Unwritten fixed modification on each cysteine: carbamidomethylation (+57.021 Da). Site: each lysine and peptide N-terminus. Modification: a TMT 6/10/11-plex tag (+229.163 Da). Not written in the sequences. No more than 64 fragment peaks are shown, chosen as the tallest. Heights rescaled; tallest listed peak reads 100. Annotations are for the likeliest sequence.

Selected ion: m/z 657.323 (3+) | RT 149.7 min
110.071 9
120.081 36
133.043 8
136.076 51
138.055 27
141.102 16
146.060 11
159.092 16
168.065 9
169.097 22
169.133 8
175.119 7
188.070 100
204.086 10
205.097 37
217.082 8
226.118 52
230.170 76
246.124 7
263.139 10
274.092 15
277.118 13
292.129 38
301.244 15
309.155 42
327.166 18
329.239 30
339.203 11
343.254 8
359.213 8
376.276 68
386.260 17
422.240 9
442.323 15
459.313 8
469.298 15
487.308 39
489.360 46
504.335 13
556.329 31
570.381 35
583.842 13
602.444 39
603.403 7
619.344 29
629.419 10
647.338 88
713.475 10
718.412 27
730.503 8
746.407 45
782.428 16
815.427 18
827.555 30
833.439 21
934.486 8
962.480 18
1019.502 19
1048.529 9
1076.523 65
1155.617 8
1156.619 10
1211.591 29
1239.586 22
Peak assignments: 647.338 b4, 230.170 tag ion, 1076.523 b9, 226.118 int PAG, 136.076 immonium Y, 746.407 b5, 487.308 b3, 292.129 y2, 205.097 y1, 329.239 b1, 1211.591 a10, 619.344 a4, 718.412 a5, 1239.586 b10, 833.439 b6, 1019.502 b8, 327.166 int PAGT, 962.480 b7, 815.427 b6-18, 386.260 b2, 159.092 immonium W, 469.298 b3-18, 301.244 a1, 1048.529 a9, 459.313 a3, 934.486 a7, 133.043 immonium C(cam)
Peptide matches:
1. VGTCVSEGGYPAGTLSW (confidence 0.99)
Molecular formula: C84[13C]4H133N20[15N]O28S; Calculated mass: 1968.9454 Da; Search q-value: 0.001; Precursor neutral mass: 1968.947 Da

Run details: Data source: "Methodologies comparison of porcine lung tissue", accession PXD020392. This one is from Sus scrofa domesticus. Conditions of this sample: material: lung tissue; tmt mix: control and hydrogen sulfide inhalation lung samples; fraction: fraction 4. enzyme=trypsin. MS/MS on Orbitrap Fusion Lumos, fragmentation by HCD.